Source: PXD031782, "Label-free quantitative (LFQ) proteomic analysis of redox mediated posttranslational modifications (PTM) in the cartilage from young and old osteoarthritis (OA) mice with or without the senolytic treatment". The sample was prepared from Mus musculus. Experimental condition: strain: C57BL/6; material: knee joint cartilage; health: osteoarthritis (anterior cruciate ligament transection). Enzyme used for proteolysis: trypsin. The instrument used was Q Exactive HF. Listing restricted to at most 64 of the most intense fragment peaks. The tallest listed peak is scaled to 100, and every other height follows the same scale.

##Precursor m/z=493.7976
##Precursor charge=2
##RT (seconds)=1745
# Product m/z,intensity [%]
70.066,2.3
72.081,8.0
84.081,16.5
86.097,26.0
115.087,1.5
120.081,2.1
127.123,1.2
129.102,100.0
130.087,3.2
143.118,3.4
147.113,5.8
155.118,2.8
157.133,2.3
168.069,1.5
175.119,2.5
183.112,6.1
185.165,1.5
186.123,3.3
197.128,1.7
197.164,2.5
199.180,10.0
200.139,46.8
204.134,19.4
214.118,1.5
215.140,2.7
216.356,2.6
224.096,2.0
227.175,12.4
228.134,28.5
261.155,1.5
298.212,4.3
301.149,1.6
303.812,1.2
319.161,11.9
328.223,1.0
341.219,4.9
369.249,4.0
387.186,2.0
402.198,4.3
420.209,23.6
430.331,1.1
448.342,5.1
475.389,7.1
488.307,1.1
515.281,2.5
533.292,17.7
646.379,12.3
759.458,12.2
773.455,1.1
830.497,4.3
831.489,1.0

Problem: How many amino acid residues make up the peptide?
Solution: 9 residues in total.

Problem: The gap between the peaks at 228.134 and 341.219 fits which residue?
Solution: Observed difference: 113.085. Matching residue: leucine or isoleucine (L/I). Residue mass: 113.084.

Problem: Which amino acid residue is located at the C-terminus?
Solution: Lysine, symbol K.

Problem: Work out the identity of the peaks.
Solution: 147.113 y1 +K | 204.134 y2 +G | 319.161 y3 +D | 420.209 y4 +T | 533.292 y5 +I | 646.379 y6 +I | 759.458 y7 +I | 830.497 y8 +A | 228.134 b2 +[+57.0215]-VA | 341.219 b3 +I | 130.087 y1-17 | 186.123 y2-18 | 301.149 y3-18 | 402.198 y4-18 | 515.281 y5-18 | 129.102 a1 | 200.139 a2 | 197.128 internal IT-18 | 199.180 internal II-28 | 215.140 internal IT | 227.175 internal II | 298.212 internal AII | 328.223 internal IIT | 387.186 internal ITDG | 72.081 imm. V | 84.081 imm. K-17 | 86.097 imm. L/I

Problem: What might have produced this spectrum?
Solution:
* [+57.0215]-VAIIITDGK 0.85

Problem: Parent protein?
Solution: Collagen alpha-1(XII) chain (Col12a1, Q60847), residues 244 to 252.

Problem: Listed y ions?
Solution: y1, y2, y3, y4, y5, y6, y7 and y8.

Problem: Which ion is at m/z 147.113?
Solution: At m/z 147.113 the ion is y1, which denotes the last residue (K), charge 1+.

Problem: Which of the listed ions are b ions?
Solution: b2 and b3.